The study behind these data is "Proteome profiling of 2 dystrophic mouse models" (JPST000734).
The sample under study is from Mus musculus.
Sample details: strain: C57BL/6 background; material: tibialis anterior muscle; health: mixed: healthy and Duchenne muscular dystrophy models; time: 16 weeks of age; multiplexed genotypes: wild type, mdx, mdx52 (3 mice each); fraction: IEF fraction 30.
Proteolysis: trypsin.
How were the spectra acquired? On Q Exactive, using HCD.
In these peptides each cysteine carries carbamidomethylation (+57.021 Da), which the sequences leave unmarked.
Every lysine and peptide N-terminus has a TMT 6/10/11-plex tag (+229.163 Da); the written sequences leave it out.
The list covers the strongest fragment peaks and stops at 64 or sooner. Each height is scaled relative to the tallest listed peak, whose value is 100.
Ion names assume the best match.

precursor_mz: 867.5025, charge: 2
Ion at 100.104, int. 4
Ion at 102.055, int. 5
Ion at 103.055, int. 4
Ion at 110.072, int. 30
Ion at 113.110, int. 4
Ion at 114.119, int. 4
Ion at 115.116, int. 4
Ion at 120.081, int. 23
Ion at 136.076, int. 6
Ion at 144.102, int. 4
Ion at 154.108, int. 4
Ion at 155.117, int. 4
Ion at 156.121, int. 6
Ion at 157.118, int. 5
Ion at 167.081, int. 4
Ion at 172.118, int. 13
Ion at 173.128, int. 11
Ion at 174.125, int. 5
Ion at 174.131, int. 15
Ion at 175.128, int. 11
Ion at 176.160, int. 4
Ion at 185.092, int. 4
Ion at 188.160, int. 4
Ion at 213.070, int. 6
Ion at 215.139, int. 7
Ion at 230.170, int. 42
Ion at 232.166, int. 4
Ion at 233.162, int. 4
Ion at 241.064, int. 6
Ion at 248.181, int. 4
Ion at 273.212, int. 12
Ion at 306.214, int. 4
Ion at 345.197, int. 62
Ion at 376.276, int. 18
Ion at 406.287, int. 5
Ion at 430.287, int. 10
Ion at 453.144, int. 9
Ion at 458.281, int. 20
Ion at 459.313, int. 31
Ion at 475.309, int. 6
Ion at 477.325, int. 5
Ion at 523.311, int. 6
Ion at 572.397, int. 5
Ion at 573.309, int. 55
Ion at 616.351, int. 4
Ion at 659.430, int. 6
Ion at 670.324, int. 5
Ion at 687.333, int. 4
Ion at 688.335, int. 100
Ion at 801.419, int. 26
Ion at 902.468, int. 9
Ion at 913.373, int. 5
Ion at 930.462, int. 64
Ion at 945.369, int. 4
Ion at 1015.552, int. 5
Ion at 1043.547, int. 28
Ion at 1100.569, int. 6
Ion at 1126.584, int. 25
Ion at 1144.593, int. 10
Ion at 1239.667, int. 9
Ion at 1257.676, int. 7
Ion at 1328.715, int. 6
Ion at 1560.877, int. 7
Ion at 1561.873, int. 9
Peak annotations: y1 = 376.276, y2 = 477.325, b1 = 345.197, b2 = 458.281, b3 = 573.309, b4 = 688.335, b5 = 801.419, b6 = 930.462, b7 = 1043.547, b8 = 1144.593, b9 = 1257.676, y2-H2O = 459.313, y3-H2O = 572.397, b4-H2O = 670.324, b8-H2O = 1126.584, b9-H2O = 1239.667, a2 = 430.287, a6 = 902.468, a7 = 1015.552, int LT = 215.139, immonium E = 102.055, whole tag = 230.170
Match: DIDDLELTLTK
Probability: 99%
Runners-up: none
Chemical formula: C71[13C]8H134N14[15N]2O26; Calculated monoisotopic mass: 1732.9864 Da; Precursor error: +2.3 ppm; Matched intensity: 65%; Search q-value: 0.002; Protein match: Myosin, heavy polypeptide 13, skeletal muscle (Myh13, B1AR69); Organism: Mus musculus; Observed mass: 1732.990 Da; Order not fixed by the main ion series: none